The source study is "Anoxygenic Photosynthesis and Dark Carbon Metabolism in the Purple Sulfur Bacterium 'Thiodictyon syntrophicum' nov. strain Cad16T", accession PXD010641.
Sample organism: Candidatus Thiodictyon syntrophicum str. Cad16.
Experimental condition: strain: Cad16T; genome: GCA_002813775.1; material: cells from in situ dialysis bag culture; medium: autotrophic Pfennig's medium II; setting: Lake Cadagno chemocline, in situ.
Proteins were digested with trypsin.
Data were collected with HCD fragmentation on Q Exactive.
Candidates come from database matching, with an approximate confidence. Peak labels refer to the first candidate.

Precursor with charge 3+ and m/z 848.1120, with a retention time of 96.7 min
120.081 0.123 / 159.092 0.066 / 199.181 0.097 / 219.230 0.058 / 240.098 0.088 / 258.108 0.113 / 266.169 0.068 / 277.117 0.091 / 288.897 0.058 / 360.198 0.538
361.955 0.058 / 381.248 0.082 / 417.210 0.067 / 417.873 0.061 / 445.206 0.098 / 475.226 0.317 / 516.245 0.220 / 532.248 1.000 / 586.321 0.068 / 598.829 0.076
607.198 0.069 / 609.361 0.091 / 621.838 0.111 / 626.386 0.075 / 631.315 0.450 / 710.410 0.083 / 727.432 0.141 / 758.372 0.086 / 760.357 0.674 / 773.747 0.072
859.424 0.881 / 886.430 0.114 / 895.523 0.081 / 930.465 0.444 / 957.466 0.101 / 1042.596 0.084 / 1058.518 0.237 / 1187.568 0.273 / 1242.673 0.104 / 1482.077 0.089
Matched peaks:
360.198: y3 +QGR
475.226: y4 +D
532.248: y5 +G
631.315: y6 +V
760.357: y7 +E
859.424: y8 +V
930.465: y9 +A
1058.518: y10 +Q
1187.568: y11 +E
626.386: b6
727.432: b7 +T
895.523: b9 +PA
1042.596: b10 +F
1242.673: b12 +EA
381.248: b4-H2O
609.361: b6-NH3
710.410: b7-NH3
199.181: a2
240.098: internal EQ-H2O
258.108: internal EQ
277.117: internal FE
417.210: internal TPAF
445.206: internal PAFE
516.245: internal PAFEA
120.081: immonium F
Assignment: LLTANLTPAFEALEQAVEVGDQGR, firm, 99%
PTMs: none | Formula: C111H180N30O38 | Calculated monoisotopic mass: 2541.3075 Da | Precursor mass error: +2.6 ppm | Share of listed intensity explained: 85% | Bonds covered: 14 of 23 | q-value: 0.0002 | Taxon: Candidatus Thiodictyon | Precursor neutral mass: 2541.314 Da | Residues whose order the peaks leave open: L1-L6, P8-A9, E11-A12, Q22-R24